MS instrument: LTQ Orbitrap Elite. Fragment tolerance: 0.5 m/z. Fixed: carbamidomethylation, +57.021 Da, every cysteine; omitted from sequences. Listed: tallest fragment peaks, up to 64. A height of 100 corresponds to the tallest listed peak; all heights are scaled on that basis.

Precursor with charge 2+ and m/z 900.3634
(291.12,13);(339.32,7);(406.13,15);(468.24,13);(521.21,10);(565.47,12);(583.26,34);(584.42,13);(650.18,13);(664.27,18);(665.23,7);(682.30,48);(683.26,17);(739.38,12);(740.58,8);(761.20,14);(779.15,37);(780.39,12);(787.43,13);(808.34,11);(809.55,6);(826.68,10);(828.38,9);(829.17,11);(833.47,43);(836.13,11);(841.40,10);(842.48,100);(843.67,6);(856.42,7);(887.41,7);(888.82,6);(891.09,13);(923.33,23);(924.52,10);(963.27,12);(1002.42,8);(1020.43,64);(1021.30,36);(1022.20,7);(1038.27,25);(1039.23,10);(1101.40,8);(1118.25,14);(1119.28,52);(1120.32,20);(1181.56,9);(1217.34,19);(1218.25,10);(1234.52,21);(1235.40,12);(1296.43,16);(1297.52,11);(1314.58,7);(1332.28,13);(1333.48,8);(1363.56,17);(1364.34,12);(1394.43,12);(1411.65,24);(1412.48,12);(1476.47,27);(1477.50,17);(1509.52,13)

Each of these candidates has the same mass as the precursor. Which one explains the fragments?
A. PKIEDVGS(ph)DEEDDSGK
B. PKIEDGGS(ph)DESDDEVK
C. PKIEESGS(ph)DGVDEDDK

A (PKIEDVGS(ph)DEEDDSGK). Matched b and y ions stand at 17 for A, 6 for B and 4 for C.

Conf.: almost certain
Assignments: y3 at 291.12 | b3 at 339.32 | y4 at 406.13 | b4 at 468.24 | y5 at 521.21 | b5 at 583.26 | b5 isotope at 584.42 | y6 at 650.18 | b6-H2O at 664.27 | b6 at 682.30 | b6 isotope at 683.26 | b7 at 739.38 | y7-H2O at 761.20 | y7 at 779.15 | b8-H3PO4 at 808.34 | b9-H3PO4 at 923.33 | b9-H3PO4 isotope at 924.52 | y9-H3PO4 at 963.27 | y10-H3PO4 at 1020.43 | y10-NH3 at 1101.40 | y10 at 1118.25 | y11-H3PO4 at 1119.28 | y11-H3PO4 isotope at 1120.32 | b11-H3PO4 at 1181.56 | y11 at 1217.34 | y11 isotope at 1218.25 | y12-H3PO4 at 1234.52 | y12-H3PO4 isotope at 1235.40 | b12-H3PO4 at 1296.43 | b12-H3PO4 isotope at 1297.52 | y12 at 1332.28 | y12 isotope at 1333.48 | y13-H3PO4 at 1363.56 | b12 at 1394.43 | b13-H3PO4 at 1411.65 | b13-H3PO4 isotope at 1412.48 | y14-H3PO4 at 1476.47 | y14-H3PO4 isotope at 1477.50 | b13 at 1509.52